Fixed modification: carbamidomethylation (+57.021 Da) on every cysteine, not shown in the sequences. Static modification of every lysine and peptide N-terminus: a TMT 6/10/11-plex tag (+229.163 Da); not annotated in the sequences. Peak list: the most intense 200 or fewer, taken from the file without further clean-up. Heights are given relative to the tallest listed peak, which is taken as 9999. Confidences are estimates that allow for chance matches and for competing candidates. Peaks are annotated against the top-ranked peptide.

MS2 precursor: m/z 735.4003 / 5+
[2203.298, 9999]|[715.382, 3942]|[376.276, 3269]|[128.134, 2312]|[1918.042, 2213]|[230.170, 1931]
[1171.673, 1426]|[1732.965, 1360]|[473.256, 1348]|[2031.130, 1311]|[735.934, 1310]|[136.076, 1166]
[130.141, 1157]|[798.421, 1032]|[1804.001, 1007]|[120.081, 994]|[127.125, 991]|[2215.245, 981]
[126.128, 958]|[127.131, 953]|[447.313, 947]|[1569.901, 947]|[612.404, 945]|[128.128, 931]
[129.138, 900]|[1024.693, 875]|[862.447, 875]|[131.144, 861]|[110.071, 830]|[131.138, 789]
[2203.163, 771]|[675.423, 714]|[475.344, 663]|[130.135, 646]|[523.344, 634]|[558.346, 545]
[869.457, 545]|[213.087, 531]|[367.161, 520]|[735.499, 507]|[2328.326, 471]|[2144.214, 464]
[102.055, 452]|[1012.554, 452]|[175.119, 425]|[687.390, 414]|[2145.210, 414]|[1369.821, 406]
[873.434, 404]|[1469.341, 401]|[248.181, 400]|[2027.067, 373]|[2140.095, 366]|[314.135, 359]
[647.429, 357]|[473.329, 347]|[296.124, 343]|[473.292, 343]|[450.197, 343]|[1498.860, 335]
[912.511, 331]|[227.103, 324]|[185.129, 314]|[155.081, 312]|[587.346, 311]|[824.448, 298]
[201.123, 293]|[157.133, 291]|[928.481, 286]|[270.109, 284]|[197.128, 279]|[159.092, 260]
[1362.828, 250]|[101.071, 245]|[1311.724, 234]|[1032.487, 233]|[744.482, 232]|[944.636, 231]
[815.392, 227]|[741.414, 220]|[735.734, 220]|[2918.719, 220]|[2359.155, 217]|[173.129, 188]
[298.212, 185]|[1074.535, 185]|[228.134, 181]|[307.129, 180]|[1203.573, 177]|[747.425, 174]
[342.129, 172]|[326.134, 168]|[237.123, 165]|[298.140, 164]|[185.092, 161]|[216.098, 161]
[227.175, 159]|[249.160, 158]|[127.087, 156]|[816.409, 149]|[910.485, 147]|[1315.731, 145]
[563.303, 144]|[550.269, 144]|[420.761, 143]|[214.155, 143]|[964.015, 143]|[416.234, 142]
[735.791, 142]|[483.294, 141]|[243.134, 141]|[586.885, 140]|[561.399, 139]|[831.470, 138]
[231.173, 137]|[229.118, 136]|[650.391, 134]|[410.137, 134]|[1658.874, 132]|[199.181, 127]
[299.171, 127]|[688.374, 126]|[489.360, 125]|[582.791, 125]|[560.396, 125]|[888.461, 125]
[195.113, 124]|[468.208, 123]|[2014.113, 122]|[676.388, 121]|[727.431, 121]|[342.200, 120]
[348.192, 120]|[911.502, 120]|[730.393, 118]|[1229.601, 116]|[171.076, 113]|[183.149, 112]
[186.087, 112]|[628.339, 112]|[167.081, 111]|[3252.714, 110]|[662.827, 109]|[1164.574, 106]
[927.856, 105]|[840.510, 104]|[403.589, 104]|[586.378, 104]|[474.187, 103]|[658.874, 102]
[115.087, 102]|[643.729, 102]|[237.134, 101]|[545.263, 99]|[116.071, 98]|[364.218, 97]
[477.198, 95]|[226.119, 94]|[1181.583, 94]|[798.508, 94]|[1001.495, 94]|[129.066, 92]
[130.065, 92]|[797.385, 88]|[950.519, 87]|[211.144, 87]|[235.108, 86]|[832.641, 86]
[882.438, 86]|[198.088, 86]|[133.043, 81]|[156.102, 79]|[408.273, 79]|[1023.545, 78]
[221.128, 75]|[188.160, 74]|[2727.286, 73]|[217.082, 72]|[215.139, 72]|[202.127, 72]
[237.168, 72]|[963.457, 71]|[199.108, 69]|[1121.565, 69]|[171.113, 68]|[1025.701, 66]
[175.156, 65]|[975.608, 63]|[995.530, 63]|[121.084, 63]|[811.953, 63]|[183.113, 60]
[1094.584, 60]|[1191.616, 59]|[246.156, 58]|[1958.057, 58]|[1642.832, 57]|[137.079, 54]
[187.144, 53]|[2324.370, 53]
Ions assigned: 376.276 y1 +K, 475.344 y2 +V, 612.404 y3 +H, 727.431 y4 +D, 364.218 y4²⁺, 840.510 y5 +I, 420.761 y5²⁺, 1012.554 y7 +GD, 1369.821 y8 +K, 1498.860 y9 +E, 1569.901 y10 +A, 1732.965 y11 +Y, 1804.001 y12 +A, 1918.042 y13 +N, 2031.130 y14 +L, 2144.214 y15 +L, 2215.245 y16 +A, 2328.326 y17 +L, 416.234 b2 +DA, 473.256 b3 +G, 715.382 b5 +IE, 869.457 b7 +PG, 995.530 y7-NH3, 950.519 y13-H2O²⁺, 2014.113 y14-NH3, 1164.574 b10-H2O, 687.390 a5, 270.109 GPD internal, 296.124 PDT-H2O internal, 298.212 LAL internal, 299.171 LNA internal, 314.135 PDT internal, 348.192 YLA internal, 367.161 PGPD internal, 468.208 PGPDT internal, 477.198 PDTY internal, 558.346 AEK internal, 102.055 immonium E, 110.071 immonium H, 136.076 immonium Y, 230.170 cleaved tag, 126.128 reporter ion, 127.125 reporter ion, 127.131 reporter ion, 128.128 reporter ion, 128.134 reporter ion, 129.138 reporter ion, 130.135 reporter ion, 130.141 reporter ion, 131.138 reporter ion, 131.144 reporter ion, 137.079 immonium Y M+1, 231.173 cleaved tag M+1, 2145.210 y15 M+1
Peptide candidates:
  DAGIEPGPDTYLALLNAYAEKGDIDHVK - near certain, 99%
Mods: only the fixed ones
Calculated monoisotopic mass: 3671.9655 Da
Explained intensity: 49%
Source protein: Leucine-rich PPR motif-containing protein, mitochondrial (LRPPRC, P42704)
Location: 260-287
Species: Homo sapiens
Order taken from the database: D1-A2, I4-E5, P6-G7, P8-Y11, G22-D23

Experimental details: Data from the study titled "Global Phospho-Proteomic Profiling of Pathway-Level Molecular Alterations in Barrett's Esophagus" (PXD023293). The sample originates from Homo sapiens. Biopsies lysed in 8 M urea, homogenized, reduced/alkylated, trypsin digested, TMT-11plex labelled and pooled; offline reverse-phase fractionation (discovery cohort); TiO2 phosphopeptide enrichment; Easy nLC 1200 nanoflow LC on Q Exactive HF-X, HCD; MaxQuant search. Sample conditions: material: esophageal biopsy; multiplexed: Barrett's esophagus, paired adjacent normal and non-Barrett's control biopsies. Proteins were cut into peptides with trypsin. Mass spectrometer used: Q Exactive HF-X. Fragment m/z values are singly charged equivalents where a charge could be assigned, and as recorded otherwise.